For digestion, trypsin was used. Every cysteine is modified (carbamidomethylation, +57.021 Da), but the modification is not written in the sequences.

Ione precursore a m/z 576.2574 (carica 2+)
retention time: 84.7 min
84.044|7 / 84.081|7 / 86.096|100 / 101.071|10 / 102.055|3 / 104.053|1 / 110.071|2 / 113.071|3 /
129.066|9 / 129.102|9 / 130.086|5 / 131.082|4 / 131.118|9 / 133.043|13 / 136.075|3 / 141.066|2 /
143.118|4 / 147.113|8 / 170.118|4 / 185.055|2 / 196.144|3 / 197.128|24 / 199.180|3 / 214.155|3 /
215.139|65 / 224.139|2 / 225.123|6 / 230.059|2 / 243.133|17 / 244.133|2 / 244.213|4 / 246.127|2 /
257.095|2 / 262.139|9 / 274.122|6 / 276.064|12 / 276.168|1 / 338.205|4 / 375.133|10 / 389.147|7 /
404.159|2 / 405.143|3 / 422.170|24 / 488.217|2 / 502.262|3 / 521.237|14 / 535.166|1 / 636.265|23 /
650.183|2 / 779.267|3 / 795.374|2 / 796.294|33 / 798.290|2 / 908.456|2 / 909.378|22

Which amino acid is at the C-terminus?
Lysine, written K.

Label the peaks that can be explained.
- 84.044: immonium E-18
- 84.081: immonium K-17
- 86.096: immonium L/I
- 102.055: a(1)
- 129.102: y(1)-18
- 130.086: y(1)-17
- 133.043: immonium C(cam)
- 147.113: y(1)
- 215.139: a(2)
- 225.123: b(2)-18
- 243.133: b(2)
- 246.127: internal LC-28
- 262.139: y(2)
- 274.122: internal LC
- 276.064: internal CD
- 338.205: b(3)-18
- 375.133: internal CDV
- 389.147: internal LCD
- 404.159: y(3)-18
- 405.143: y(3)-17
- 422.170: y(3)
- 488.217: internal LCDV
- 521.237: y(4)
- 535.166: internal CDVC
- 636.265: y(5)
- 779.267: y(6)-17
- 796.294: y(6)
- 909.378: y(7)

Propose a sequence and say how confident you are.
EILCDVCDK
P(correct): 99%